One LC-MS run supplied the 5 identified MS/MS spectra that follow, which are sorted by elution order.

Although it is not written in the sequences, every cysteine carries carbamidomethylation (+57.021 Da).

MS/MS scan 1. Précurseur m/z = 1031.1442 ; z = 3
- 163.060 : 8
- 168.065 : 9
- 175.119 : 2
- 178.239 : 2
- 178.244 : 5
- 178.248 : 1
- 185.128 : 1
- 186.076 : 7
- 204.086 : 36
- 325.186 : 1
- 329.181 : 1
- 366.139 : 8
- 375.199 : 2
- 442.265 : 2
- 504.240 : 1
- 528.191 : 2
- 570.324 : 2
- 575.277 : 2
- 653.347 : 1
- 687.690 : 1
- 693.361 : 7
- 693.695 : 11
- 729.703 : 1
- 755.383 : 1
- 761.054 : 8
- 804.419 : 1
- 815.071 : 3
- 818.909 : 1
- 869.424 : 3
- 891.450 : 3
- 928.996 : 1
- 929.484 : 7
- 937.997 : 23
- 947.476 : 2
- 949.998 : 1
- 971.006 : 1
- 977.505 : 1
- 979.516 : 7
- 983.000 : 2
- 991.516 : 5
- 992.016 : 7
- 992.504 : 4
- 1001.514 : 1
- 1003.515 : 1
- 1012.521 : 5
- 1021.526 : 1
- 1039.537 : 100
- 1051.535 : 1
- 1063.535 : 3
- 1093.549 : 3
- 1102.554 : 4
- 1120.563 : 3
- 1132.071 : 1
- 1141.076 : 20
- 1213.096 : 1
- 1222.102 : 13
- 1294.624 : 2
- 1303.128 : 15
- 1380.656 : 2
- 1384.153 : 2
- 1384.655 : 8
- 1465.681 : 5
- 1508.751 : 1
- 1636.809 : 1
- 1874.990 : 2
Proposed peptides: {"IASAVQKN[Glycan:HexNAc2Hex5]ATSTKAEAER": "90%"}
Modified residues: an N-glycan of composition HexNAc2Hex5 on N8; Residues whose order the peaks leave open: I1-A2, S3-V5, K7-N8, T12-K13, A16-E17
Matched peaks: y1 175.119; y3 375.199; y4 504.240; y5 575.277; y7 804.419; y8 891.450; y9 992.504; y10 1063.535; y12(2+) 653.347; b2 185.128; b5 442.265; b6 570.324; b4-H2O 325.186; HexNAc-2H2O 168.065; HexNAc-H2O 186.076; HexNAc 204.086; HexHexNAc 366.139; Hex2HexNAc 528.191; Y1(3+) 693.361; Y2(3+) 761.054; Y3(3+) 815.071; Y0(2+) 937.997; Y1(2+) 1039.537; Y2(2+) 1141.076; Y3(2+) 1222.102; Y4(2+) 1303.128; Y5(2+) 1384.153; Y0 1874.990; int KAE 329.181; Y1(3+)+i 693.695

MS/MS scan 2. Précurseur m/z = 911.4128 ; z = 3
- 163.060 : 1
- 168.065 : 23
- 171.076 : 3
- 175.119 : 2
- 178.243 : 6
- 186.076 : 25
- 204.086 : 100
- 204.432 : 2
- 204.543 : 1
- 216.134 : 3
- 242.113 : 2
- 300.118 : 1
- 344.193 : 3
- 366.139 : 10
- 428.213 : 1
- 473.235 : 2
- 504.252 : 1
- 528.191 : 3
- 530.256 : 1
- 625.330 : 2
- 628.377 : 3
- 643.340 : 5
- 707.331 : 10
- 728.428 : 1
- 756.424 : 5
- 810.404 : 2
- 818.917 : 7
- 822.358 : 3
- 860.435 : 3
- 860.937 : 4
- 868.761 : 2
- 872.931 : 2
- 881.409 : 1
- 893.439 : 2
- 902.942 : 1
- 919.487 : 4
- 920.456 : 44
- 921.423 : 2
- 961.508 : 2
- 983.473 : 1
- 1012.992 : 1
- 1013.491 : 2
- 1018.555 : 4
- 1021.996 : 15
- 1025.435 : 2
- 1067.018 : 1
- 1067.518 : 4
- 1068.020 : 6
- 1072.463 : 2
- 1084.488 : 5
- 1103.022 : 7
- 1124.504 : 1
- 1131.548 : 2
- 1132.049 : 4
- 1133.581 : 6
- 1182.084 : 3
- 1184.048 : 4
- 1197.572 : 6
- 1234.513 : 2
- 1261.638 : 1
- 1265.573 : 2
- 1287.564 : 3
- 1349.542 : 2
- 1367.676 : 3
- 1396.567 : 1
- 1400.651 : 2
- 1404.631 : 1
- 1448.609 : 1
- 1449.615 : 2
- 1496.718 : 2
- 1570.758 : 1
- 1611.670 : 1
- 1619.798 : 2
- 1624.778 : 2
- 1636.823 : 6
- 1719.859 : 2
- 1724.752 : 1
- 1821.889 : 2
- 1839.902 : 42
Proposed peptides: {"SKQEGILYVDGASN[Glycan:HexNAc3Hex3]R": "90%"}
Modified residues: an N-glycan of composition HexNAc3Hex3 on N14; Residues whose order the peaks leave open: S1-K2, G11-A12, S13-N14
Matched peaks: y1 175.119; y5 504.252; y8 881.409; b2 216.134; b3 344.193; b4 473.235; b5 530.256; b6 643.340; b7 756.424; b8 919.487; b9 1018.555; b10 1133.581; b12 1261.638; b6-H2O 625.330; a7 728.428; HexNAc-2H2O 168.065; HexNAc-H2O 186.076; HexNAc 204.086; HexHexNAc 366.139; Hex2HexNAc 528.191; Y0(2+) 818.917; Y1(2+) 920.456; Y2(2+) 1021.996; Y3(2+) 1103.022; Y4(2+) 1184.048; Y0 1636.823; Y1 1839.902; int QEGI 428.213

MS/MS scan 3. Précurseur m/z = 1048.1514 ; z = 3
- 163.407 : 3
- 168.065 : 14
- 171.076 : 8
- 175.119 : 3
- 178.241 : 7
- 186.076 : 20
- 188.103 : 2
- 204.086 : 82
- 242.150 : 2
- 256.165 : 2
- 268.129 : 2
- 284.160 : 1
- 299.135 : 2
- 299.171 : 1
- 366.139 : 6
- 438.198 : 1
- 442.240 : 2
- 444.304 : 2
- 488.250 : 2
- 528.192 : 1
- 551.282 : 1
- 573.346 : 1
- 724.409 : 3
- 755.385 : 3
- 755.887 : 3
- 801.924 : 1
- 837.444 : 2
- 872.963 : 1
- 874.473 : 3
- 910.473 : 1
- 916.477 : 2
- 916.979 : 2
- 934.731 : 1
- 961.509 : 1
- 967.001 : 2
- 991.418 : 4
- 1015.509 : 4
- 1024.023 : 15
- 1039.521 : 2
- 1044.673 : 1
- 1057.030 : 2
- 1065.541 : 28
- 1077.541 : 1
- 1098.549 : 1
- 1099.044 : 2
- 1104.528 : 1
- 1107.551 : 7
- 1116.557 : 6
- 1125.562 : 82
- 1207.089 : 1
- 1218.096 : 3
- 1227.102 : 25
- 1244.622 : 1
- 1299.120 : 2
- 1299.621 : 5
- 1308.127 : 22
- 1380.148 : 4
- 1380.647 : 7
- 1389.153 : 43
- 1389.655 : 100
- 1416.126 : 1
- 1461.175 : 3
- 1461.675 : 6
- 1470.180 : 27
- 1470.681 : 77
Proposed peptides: {"N[Glycan:HexNAc3Hex3]TSAASTAQLVEATEELRR": "90%"}
Modified residues: an N-glycan of composition HexNAc3Hex3 on N1; Residues whose order the peaks leave open: S6-E12, A13-E15, L17-R18
Matched peaks: y1 175.119; y3 444.304; y4 573.346; y7 874.473; y14(2+) 801.924; y15(2+) 837.444; y16(2+) 872.963; y17(2+) 916.477; y18(2+) 967.001; a2 188.103; HexNAc-2H2O 168.065; HexNAc-H2O 186.076; HexNAc 204.086; HexHexNAc 366.139; Hex2HexNAc 528.192; Y0(2+) 1024.023; Y1(2+) 1125.562; Y2(2+) 1227.102; Y3(2+) 1308.127; Y4(2+) 1389.153; Y5(2+) 1470.180; int QL 242.150; y17(2+)+i 916.979; Y4(2+)+i 1389.655; Y5(2+)+i 1470.681

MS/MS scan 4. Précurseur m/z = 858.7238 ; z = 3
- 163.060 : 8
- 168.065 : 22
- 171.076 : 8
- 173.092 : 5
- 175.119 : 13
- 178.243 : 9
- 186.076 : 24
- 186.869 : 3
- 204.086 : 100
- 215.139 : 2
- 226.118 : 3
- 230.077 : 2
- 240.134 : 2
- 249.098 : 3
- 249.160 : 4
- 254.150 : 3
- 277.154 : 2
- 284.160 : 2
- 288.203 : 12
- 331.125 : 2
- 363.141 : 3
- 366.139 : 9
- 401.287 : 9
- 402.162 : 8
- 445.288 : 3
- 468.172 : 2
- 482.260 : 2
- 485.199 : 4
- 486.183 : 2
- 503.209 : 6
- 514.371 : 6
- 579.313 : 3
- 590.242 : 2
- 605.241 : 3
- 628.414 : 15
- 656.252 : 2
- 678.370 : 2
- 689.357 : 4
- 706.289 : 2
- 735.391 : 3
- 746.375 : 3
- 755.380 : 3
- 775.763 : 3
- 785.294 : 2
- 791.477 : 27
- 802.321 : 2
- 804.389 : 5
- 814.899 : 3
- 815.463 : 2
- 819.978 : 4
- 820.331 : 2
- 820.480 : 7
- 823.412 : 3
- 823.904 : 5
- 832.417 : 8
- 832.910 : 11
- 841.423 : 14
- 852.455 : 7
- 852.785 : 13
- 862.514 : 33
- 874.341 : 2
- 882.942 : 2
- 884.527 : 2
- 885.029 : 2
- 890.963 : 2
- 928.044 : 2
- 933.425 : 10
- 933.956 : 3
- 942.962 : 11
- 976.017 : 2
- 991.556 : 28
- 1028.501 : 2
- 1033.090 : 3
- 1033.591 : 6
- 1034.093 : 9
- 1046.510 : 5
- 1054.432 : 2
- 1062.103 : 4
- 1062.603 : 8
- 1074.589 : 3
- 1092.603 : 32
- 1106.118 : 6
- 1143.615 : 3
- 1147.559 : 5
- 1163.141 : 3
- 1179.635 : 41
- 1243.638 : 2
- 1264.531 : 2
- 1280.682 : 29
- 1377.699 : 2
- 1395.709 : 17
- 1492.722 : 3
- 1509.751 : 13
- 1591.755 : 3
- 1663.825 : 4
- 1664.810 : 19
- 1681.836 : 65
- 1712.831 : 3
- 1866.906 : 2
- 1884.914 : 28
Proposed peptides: {"TAN[Glycan:HexNAc2Hex3]DTSTEAYNLLLR": "90%"}
Modified residues: an N-glycan of composition HexNAc2Hex3 on N3; Residues whose order the peaks leave open: T1-A2
Matched peaks: y1 175.119; y2 288.203; y3 401.287; y4 514.371; y5 628.414; y6 791.477; y7 862.514; y8 991.556; y9 1092.603; y10 1179.635; y11 1280.682; y12 1395.709; y13 1509.751; y13(2+) 755.380; b2 173.092; b4 402.162; b5 503.209; b6 590.242; b8 820.331; b10 1054.432; y9-H2O 1074.589; y12-H2O 1377.699; y12-H2O(2+) 689.357; y13-NH3 1492.722; y13-H2O(2+) 746.375; b5-H2O 485.199; b5-NH3 486.183; b8-H2O 802.321; b9-NH3 874.341; b12-NH3 1264.531; HexNAc-2H2O 168.065; HexNAc-H2O 186.076; HexNAc 204.086; HexHexNAc 366.139; Y0(2+) 841.423; Y1(2+) 942.962; Y0 1681.836; Y1 1884.914; int ND 230.077; int NDT 331.125

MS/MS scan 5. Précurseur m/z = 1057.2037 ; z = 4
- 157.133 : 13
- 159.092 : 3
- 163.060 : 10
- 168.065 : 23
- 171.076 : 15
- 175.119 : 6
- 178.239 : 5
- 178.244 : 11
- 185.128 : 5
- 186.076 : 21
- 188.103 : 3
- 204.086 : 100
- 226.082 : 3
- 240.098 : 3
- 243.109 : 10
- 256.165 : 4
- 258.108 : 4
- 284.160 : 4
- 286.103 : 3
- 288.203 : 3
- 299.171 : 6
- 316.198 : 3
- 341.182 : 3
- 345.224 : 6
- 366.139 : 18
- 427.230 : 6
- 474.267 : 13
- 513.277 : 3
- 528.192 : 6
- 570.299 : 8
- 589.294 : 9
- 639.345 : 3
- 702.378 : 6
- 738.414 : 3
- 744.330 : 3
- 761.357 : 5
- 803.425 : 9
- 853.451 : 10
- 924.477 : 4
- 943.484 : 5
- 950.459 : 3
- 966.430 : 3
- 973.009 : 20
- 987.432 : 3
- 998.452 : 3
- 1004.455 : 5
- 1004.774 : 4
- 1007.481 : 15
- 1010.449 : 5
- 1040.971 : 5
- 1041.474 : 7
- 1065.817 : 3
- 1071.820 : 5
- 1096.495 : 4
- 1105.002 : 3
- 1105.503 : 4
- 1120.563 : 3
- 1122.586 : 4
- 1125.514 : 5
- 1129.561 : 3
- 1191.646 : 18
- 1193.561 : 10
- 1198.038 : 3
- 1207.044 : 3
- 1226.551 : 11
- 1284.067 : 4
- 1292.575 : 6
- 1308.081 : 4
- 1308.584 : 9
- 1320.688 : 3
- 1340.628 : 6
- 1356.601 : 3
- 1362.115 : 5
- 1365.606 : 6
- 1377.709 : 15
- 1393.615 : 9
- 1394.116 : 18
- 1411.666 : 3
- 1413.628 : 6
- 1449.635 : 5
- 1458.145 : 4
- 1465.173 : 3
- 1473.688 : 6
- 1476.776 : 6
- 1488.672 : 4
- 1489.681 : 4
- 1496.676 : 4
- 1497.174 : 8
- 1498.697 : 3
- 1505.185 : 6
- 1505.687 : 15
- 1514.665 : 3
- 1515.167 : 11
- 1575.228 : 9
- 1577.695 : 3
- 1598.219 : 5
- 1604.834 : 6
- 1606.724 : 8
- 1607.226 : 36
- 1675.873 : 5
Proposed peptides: {"AINQGNYGWQAGN[Glycan:HexNAc2Hex5]HSAFWGM[Oxidation]TLDEGIR": "90%"}
Modified residues: an N-glycan of composition HexNAc2Hex5 on N13 and oxidation on M20; Residues whose order the peaks leave open: A1-I2, G5-Y7, Q10-H14
Matched peaks: y1 175.119; y2 288.203; y3 345.224; y4 474.267; y5 589.294; y6 702.378; y7 803.425; y8 950.459; y9 1007.481; y10 1193.561; y11 1340.628; y12 1411.666; y13 1498.697; y19(2+) 1096.495; b2 185.128; b3 299.171; b4 427.230; b7 761.357; b9 1004.455; y9-CH4SO 943.484; y10-CH4SO 1129.561; y21-NH3(2+) 1198.038; b7-NH3 744.330; b9-NH3 987.432; b13-H2O 1356.601; a2 157.133; HexNAc-2H2O 168.065; HexNAc-H2O 186.076; HexNAc 204.086; HexHexNAc 366.139; Hex2HexNAc 528.192; Y0(2+) 1505.185; Y1(2+) 1606.724; int NQ 243.109; imm. W 159.092; Y0(2+)+i 1505.687

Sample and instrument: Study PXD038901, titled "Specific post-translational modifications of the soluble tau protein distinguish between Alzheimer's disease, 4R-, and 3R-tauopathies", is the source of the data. This sample is of Homo sapiens origin. The study asks whether post-translational modifications of soluble and aggregated tau distinguish Alzheimer's disease, 4R-tauopathies and 3R-tauopathies. Post mortem cortex from Alzheimer's disease, corticobasal degeneration, Pick's disease, frontotemporal lobar degeneration and non-demented control donors was split into sarkosyl-soluble and sarkosyl-insoluble fractions. These were analysed by untargeted and targeted LC-MS/MS. Sarkosyl fractionation of cortex; soluble tau immunoprecipitated (HJ8.7), insoluble pellet urea-solubilised; trypsin digestion; nanoLC C18, Orbitrap Fusion Lumos, DDA HCD for PTMs and SureQuant PRM with AQUA peptides for isoforms. Conditions of this sample: material: post mortem brain cortex. Proteolysis was carried out with trypsin. The peptide ions were fragmented by HCD; the mass spectrometer was Orbitrap Fusion Lumos.